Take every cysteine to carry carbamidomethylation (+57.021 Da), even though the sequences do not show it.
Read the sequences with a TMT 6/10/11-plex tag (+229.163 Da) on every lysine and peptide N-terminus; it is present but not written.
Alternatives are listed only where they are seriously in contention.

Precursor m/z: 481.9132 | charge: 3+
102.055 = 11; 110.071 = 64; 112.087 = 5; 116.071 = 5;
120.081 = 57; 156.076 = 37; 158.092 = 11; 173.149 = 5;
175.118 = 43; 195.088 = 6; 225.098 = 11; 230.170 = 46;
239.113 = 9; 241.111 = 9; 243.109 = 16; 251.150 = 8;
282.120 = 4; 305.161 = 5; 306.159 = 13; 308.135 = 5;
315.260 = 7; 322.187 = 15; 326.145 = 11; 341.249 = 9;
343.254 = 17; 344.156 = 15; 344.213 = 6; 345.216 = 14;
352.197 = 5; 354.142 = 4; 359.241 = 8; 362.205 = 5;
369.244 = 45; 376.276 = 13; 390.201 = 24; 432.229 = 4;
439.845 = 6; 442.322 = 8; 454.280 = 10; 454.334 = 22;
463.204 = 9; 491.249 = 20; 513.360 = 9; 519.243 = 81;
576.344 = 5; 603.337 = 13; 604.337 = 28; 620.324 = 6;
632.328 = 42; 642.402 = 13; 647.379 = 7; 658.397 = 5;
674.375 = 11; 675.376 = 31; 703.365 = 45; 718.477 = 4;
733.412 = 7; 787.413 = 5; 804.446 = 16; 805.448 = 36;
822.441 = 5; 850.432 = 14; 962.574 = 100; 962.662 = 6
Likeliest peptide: CELAFLHTSH 0.99
Modified residues: only the fixed ones
Formula: C61[13C]4H99N16[15N]O18S
Calculated mass: 1442.7179 Da
Mass error: -0.1 ppm
Intensity explained: 50%
Backbone bonds with an ion: 9 of 9
Protein: Methanethiol oxidase (SELENBP1, Q13228)
Residues: 131-140
Precursor neutral mass: 1442.718 Da
Termini: one end was not made by the enzyme
Order taken from the database: none
Peak identities:
| m/z | ion |
|---|---|
| 519.24 | b_2 |
| 110.07 | Imm-H |
| 120.08 | Imm-F |
| 230.17 | intact tag |
| 703.37 | b_4 |
| 632.33 | b_3 |
| 156.08 | y_1 |
| 604.34 | a_3 |
| 390.20 | b_1 |
| 491.25 | a_2 |
| 243.11 | y_2 |
| 344.16 | y_3 |
| 850.43 | b_5 |
| 326.15 | y_3-H2O |
| 102.06 | Imm-E |
| 225.10 | y_2-H2O |
| 239.11 | int(HT) |
| 463.20 | y_4-H2O |
| 241.11 | y_4++ |
| 251.15 | int(LH) |
| 822.44 | a_5 |
| 362.21 | a_1 |
| 352.20 | int(LHT) |

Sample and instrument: The sample material stems from Homo sapiens. Conditions of this sample: material: secretome (cell culture supernatant). The proteins were cleaved with trypsin. For these measurements the instrument was Q Exactive.